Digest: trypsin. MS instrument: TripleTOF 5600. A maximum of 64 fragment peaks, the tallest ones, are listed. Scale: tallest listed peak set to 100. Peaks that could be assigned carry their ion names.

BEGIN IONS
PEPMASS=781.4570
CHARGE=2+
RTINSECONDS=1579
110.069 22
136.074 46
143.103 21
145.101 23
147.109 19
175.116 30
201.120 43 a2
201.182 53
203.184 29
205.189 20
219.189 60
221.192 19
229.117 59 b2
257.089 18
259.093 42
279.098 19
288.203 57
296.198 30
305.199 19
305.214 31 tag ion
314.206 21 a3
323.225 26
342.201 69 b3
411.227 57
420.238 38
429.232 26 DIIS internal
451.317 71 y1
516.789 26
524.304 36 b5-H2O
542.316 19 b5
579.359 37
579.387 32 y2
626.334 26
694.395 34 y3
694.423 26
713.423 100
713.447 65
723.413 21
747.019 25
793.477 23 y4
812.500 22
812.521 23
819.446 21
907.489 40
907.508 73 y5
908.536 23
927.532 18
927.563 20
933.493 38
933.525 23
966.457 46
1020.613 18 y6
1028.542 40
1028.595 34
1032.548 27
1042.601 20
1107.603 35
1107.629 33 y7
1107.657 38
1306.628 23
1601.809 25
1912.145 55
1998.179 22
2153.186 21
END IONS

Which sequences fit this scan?
#1 IDIISINVDQK[+304.2054] | 99%

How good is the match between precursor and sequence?
Calc. m/z 781.4588, error -2.3 ppm.